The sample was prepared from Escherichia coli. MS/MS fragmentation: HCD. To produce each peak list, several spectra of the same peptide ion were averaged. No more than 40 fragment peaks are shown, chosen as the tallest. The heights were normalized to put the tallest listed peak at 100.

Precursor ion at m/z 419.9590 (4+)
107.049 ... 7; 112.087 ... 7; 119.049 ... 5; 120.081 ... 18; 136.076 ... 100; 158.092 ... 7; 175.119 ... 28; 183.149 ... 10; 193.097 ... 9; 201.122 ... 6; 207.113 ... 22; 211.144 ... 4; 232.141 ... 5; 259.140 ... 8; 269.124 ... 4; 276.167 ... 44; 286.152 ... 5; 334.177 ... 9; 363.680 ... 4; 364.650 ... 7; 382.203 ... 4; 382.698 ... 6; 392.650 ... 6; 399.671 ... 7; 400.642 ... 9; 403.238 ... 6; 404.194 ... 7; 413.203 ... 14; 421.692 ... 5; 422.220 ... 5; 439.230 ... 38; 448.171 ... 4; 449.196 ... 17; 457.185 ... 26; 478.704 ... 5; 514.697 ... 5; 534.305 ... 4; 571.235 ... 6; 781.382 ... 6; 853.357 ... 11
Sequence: LGYPITDDLDIYTR + a sodium ion in place of a proton (+21.982 Da) (site open), probability 90%
Source protein: Outer membrane protein A (ompA, P0A910)
Species: Escherichia coli
Fragment annotation: 175.119 y1; 276.167 y2; 439.230 y3; 334.177 b3; 158.092 y1-NH3; 259.140 y2-NH3; 534.305 y4-H2O; 382.203 y6-NH3(2+); 413.203 b4-H2O; 183.149 PI-CO internal; 211.144 PI internal; 449.196 PITD(+21.98) internal; 112.087 imm. R-NH3; 136.076 imm. Y